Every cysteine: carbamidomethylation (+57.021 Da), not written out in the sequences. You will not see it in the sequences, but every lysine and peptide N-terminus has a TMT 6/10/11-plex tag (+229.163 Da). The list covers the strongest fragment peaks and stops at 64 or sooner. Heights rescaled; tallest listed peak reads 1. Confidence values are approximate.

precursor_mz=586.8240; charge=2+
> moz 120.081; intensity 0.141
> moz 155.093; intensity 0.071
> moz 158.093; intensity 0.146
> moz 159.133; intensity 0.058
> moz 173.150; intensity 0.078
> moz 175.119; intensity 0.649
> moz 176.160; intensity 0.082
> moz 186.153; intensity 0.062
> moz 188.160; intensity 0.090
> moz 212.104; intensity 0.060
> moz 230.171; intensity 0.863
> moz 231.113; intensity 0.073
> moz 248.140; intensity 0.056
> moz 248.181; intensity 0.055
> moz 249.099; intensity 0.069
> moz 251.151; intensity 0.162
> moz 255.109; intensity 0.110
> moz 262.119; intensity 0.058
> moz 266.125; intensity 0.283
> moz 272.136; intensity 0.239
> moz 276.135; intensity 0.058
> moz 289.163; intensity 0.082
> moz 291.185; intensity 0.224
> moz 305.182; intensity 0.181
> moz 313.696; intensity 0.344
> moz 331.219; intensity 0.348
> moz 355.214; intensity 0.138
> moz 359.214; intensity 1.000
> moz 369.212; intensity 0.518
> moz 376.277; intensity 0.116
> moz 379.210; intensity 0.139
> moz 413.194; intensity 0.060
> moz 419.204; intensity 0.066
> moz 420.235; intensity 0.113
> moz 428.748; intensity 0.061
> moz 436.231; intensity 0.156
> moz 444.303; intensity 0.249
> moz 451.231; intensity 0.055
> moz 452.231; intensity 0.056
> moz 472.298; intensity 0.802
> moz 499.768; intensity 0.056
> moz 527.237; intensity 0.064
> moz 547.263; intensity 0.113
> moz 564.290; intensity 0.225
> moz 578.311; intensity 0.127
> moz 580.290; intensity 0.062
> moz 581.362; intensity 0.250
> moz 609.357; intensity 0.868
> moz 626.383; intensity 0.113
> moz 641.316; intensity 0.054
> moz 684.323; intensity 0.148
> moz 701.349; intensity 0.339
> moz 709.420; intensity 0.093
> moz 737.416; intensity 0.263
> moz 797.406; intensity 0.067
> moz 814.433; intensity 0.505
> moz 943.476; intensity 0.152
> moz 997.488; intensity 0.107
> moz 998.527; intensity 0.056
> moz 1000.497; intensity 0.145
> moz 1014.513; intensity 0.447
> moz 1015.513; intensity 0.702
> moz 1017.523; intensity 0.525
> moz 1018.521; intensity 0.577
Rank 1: EIHQFNR
Estimated probability: 99%
PTMs: only the fixed ones | Monoisotopic mass: 1171.6301 Da | Bond coverage: 6 of 6 | Observed mass: 1171.633 Da | Residues the ladder does not order: none
Annotation: 120.081 = imm F; 158.093 = y1-NH3; 175.119 = y1; 230.171 = tag ion; 248.140 = internal-QF-CO; 251.151 = internal-IH; 262.119 = internal-FN; 266.125 = internal-HQ; 272.136 = y2-NH3; 276.135 = internal-QF; 289.163 = y2; 331.219 = a1; 359.214 = b1; 369.212 = b4^2; 379.210 = internal-IHQ; 413.194 = internal-HQF; 419.204 = y3-NH3; 436.231 = y3; 444.303 = a2; 472.298 = b2; 499.768 = b6^2; 527.237 = internal-HQFN; 547.263 = y4-NH3; 564.290 = y4; 578.311 = precursor-NH3^2; 581.362 = a3; 609.357 = b3; 684.323 = y5-NH3; 701.349 = y5; 709.420 = a4; 737.416 = b4; 797.406 = y6-NH3; 814.433 = y6; 998.527 = b6

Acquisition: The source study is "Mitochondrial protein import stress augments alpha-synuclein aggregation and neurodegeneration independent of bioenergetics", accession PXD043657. Taxonomy: Mus musculus. The sample: material: spinal cord, Triton X-100 insoluble fraction; extract: 0.5% Triton X-100 insoluble fraction. The proteins underwent trypsin digestion. Instrument for these spectra: Orbitrap Fusion Lumos.